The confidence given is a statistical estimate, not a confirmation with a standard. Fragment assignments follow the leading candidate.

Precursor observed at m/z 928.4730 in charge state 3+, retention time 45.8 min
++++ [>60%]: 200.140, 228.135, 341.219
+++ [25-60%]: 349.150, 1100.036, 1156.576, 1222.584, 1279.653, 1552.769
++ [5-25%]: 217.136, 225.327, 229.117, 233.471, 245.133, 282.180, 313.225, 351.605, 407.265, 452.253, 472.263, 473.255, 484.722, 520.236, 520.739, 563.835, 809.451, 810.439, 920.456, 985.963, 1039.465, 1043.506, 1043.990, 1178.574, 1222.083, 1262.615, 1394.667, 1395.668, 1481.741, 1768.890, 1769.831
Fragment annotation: [(407.265, "y3 +FLK"), (809.451, "y7"), (1481.741, "y13"), (1552.769, "y14 +A"), (1768.890, "y16 +SE"), (920.456, "y17²⁺ +A"), (985.963, "y18²⁺ +M"), (1043.506, "y19²⁺ +D"), (1100.036, "y20²⁺ +I"), (1156.576, "y21²⁺ +I"), (1222.083, "y22²⁺ +M"), (228.135, "b2 +NL"), (341.219, "b3 +L"), (472.263, "b4 +M"), (1262.615, "b23²⁺"), (200.140, "a2"), (313.225, "a3"), (217.136, "int. LM-CO"), (245.133, "int. LM"), (1222.584, "y22²⁺+i")]
Proposed sequence: NLLMIIDMASEASDDKNITSDVFLK (near certain, 99%)
Mods: none
Molecular formula: C120H199N29O42S2
Calculated mass: 2782.3769 Da
Mass error: +7.3 ppm
Bond coverage: 13 of 24
Neutral mass: 2782.397 Da
Stretches of unproven order: N1-L2, S10-E11, S13-I18, T19-V22, L24-K25

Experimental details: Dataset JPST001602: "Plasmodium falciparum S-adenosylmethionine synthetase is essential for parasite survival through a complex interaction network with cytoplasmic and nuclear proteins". The sample: organism: Plasmodium falciparum; strain: NF54; extract: streptavidin pull-down of biotinylated proteins; method: nanoLC-MS/MS Orbitrap Exploris 480 DDA positive mode. Protease used: trypsin. The peptide ions were fragmented by HCD.